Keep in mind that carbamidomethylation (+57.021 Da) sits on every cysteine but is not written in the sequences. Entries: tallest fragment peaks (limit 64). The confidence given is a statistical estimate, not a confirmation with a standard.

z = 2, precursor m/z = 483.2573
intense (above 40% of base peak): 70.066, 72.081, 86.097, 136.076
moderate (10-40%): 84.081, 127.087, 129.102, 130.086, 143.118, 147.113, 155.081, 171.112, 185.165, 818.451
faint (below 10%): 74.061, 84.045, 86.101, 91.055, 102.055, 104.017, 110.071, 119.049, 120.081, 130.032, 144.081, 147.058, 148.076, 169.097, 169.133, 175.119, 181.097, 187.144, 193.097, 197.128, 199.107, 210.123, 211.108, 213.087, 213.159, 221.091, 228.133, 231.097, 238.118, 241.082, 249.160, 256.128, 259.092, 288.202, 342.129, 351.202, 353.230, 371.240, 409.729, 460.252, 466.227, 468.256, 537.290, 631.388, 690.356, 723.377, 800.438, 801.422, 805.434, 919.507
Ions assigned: y1 = 147.113 | y3 = 351.202 | y4 = 466.227 | y6 = 723.377 | y1-H2O = 129.102 | y1-NH3 = 130.086 | imm(E-H2O) = 84.045 | imm(K-NH3) = 84.081 | imm(E) = 102.055 | imm(F) = 120.081
Proposed sequence: KNEKDGFK (85%); alternatively another sequence or form (15%)
Explained intensity: 13%
Cleavages seen: 4 of 7
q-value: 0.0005
Neutral mass: 964.500 Da
Residues whose order the peaks leave open: K1-N2, E3-K4, G6-F7

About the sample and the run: The protease here was trypsin. Fragmentation was done with HCD.